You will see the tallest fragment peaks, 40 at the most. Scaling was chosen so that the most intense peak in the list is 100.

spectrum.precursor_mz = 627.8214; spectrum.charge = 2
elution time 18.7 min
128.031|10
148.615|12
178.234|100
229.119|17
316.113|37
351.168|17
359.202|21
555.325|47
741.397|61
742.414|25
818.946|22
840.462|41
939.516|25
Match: EGEVVDAPVPSR (90%)
PTMs: none; Calculated mass: 1253.6252 Da; Error: +2.4 ppm; Explained intensity: 57%; From protein: Uncharacterized protein (I4F81_000055, A0ACC3BHX3); Observed mass: 1253.628 Da; Stretches of unproven order: E1-E3, D6-A7, P8-V9, P10-R12
Peak labels:
mz,ion
229.12,internal EV
316.11,b3
359.20,y3
555.33,y5
741.40,y7
840.46,y8
939.52,y9

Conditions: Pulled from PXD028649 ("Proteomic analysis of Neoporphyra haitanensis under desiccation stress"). Sample organism: Pyropia haitanensis. The sample: material: thalli; treatment: hydrated (control). The digestion used trypsin. Which instrument and fragmentation? Orbitrap Fusion Lumos and HCD.